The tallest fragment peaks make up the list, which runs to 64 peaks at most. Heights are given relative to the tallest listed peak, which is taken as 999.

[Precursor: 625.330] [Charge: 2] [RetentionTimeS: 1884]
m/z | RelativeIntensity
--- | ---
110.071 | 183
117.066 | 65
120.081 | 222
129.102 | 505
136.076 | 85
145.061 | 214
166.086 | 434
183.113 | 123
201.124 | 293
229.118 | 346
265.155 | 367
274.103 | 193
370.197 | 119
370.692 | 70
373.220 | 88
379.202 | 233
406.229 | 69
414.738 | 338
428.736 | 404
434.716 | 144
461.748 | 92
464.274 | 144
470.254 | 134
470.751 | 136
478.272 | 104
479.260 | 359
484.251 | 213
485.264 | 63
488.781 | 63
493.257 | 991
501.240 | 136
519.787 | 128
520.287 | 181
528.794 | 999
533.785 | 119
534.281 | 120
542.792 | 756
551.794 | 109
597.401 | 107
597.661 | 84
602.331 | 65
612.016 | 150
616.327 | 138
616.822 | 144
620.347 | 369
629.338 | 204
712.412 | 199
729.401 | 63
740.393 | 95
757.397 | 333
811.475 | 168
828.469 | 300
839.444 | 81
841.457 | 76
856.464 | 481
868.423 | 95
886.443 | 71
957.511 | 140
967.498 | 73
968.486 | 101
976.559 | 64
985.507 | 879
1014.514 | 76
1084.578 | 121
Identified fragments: 166.086 = y_1, 265.155 = y_2, 976.559 = y_8, 488.781 = y_8²⁺, 145.061 = b_2, 274.103 = b_3, 501.240 = b_5, 629.338 = b_6, 757.397 = b_7, 379.202 = b_7²⁺, 856.464 = b_8, 428.736 = b_8²⁺, 985.507 = b_9, 1084.578 = b_10, 542.792 = b_10²⁺, 370.197 = b_7-H2O²⁺, 370.692 = b_7-NH3²⁺, 839.444 = b_8-NH3, 967.498 = b_9-H2O, 968.486 = b_9-NH3, 484.251 = b_9-H2O²⁺, 533.785 = b_10-H2O²⁺, 534.281 = b_10-NH3²⁺, 117.066 = a_2, 729.401 = a_7, 828.469 = a_8, 957.511 = a_9, 616.327 = parent-H2O²⁺, 616.822 = parent-NH3²⁺, 201.124 = internal-VE-CO, 229.118 = internal-VE, 120.081 = imm(F)
Top hit: SGEARKQVEVF 99%
Intensity explained: 53% | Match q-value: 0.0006

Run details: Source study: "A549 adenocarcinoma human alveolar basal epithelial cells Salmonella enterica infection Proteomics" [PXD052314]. The study's record names Escherichia coli and Homo sapiens. Sample details: strain: A549; material: cells. Take into account that no protease digestion was applied to these peptides. Instrument: Orbitrap Exploris 480 (fragmentation by HCD).